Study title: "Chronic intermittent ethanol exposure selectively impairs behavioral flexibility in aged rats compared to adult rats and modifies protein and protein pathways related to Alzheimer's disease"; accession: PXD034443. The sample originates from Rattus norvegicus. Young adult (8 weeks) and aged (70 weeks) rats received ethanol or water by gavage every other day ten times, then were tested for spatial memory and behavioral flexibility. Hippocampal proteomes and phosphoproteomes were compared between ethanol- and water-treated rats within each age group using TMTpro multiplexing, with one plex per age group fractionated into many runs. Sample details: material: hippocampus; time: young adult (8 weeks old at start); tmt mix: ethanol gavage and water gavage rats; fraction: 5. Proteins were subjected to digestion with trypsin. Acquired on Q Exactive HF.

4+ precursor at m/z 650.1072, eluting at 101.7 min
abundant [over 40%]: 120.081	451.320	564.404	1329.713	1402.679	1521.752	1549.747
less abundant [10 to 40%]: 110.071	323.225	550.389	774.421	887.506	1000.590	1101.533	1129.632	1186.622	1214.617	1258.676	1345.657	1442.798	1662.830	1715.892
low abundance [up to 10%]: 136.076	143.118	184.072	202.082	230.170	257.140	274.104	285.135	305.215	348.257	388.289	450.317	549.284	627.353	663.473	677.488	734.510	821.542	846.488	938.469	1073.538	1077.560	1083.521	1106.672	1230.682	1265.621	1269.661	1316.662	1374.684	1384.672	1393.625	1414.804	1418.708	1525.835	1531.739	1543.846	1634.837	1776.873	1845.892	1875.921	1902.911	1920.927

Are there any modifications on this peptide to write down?
Yes. To report: a TMTpro tag on the N-terminus and a TMTpro tag on K17.

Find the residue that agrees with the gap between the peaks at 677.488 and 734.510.
The residue matching the gap of 57.022 is glycine (G), residue mass 57.021.

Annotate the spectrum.
  451.320 y1 +K(+304.21)
  564.404 y2 +L
  677.488 y3 +I
  734.510 y4 +G
  821.542 y5 +S
  938.469 b5
  1101.533 b6 +Y
  1214.617 b7 +L
  1345.657 b8 +M
  1402.679 b9 +G
  1549.747 b10 +F
  1662.830 b11 +I
  1776.873 b12 +N
  1920.927 b14 +SG
  1083.521 b6-H2O
  1384.672 b9-H2O
  1531.739 b10-H2O
  1845.892 b13-H2O
  1902.911 b14-H2O
  1073.538 a6
  1186.622 a7
  1374.684 a9
  1521.752 a10
  1634.837 a11
  184.072 internal NS-H2O
  202.082 internal NS
  110.071 imm H
  120.081 imm F
  136.076 imm Y
  305.215 whole tag

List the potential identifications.
(+304.21)-HFFSDYLMGFINSGILK(+304.21), probability 0.99